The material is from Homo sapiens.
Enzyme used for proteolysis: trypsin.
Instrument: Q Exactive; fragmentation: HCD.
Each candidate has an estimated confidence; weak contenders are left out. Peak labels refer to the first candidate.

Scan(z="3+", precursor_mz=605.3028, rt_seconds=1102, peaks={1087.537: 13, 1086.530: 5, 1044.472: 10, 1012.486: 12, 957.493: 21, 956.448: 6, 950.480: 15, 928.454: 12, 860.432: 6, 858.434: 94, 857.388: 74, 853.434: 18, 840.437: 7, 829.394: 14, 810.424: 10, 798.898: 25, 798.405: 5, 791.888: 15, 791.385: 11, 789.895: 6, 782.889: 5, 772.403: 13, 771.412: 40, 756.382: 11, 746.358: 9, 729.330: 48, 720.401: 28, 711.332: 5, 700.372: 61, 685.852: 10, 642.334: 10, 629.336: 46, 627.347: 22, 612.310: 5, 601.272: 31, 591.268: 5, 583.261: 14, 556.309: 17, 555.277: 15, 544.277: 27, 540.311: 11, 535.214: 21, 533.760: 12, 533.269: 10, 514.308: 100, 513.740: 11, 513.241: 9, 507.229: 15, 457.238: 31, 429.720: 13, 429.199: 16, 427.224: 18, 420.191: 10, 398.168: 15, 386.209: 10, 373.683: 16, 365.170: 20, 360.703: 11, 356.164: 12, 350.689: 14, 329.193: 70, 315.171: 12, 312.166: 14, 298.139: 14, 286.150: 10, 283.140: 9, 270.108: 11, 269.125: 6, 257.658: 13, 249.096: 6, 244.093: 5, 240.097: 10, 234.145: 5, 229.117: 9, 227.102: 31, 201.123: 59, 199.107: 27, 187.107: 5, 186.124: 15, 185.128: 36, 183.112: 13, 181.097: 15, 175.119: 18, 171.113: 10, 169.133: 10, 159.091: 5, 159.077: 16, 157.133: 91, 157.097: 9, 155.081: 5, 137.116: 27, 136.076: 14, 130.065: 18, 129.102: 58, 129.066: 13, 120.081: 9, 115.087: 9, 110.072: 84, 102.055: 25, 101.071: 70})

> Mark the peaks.
175.119 = y1 +R; 329.193 = y3 +PG; 514.308 = y5 +GK; 257.658 = y5++; 629.336 = y6 +D; 315.171 = y6++; 700.372 = y7 +A; 350.689 = y7++; 771.412 = y8 +A; 386.209 = y8++; 858.434 = y9 +S; 429.720 = y9++; 286.150 = b2 +ER; 601.272 = b4 +WE; 729.330 = b5 +Q; 365.170 = b5++; 857.388 = b6 +Q; 429.199 = b6++; 956.448 = b7 +V; 791.888 = b14++; 312.166 = y3-NH3; 612.310 = y6-NH3; 840.437 = y9-H2O; 269.125 = b2-NH3; 583.261 = b4-H2O; 356.164 = b5-H2O++; 420.191 = b6-H2O++; 513.241 = b8-H2O++; 513.740 = b8-NH3++; 102.055 = a1; 829.394 = a6; 155.081 = int(PG); 159.077 = int(SA); 186.124 = int(GK); 187.107 = int(VS); 244.093 = int(ADG); 101.071 = immonium Q; 159.091 = immonium W

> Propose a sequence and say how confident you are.
ERWEQQVSAADGKPGR
Confidence in the match: confident, 99%
Close rivals: -

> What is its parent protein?
BCL-6 corepressor (BCOR, Q6W2J9), residues 1216 to 1231.

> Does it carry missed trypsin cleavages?
1, namely after R2.

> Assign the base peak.
You are looking at y5 at m/z 514.308, which corresponds to the last 5 residues (GKPGR), charge 1+.

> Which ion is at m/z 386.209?
The identity of the m/z 386.209 peak is y8++: the last 8 residues (AADGKPGR), charge 2+.